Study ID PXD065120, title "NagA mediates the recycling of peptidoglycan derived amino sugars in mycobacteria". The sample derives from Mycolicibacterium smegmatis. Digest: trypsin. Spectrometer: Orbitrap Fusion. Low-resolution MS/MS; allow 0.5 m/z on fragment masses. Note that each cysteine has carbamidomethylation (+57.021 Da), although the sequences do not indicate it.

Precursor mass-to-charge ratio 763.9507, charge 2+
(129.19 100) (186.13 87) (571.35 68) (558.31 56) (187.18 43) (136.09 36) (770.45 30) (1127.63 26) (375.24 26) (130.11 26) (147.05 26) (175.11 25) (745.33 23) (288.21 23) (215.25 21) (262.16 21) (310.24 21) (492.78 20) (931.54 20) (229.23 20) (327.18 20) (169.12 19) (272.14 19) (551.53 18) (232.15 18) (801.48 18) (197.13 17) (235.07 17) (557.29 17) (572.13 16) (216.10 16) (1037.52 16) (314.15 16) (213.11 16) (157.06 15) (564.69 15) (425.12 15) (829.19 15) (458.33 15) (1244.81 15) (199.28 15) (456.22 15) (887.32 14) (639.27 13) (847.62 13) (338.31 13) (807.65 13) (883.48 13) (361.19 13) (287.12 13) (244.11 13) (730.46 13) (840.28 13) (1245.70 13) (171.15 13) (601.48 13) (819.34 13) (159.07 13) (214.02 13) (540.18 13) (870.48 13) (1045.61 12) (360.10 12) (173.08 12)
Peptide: TLGKPVNFVPVIDK, 99%
Theoretical neutral mass: 1525.8868 Da; Precursor mass error: +0.0 ppm; Cleavages seen: 8 of 13; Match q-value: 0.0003; Source protein: Fatty acid synthase (MSMEI_4637, I7GCU8); Protein positions: 852-865; Protein's organism: Mycolicibacterium smegmatis; Measured neutral mass: 1525.887 Da; Order not shown by the fragments: T1-L2, P5-V6, N7-V9, P10-V11
Matched peaks: 147.05 is y1 | 262.16 is y2 | 375.24 is y3 | 571.35 is y5 | 931.54 is y8 | 1127.63 is y10 | 215.25 is b2 | 272.14 is b3 | 129.19 is y1-H2O | 197.13 is b2-H2O | 244.11 is a3 or y2-H2O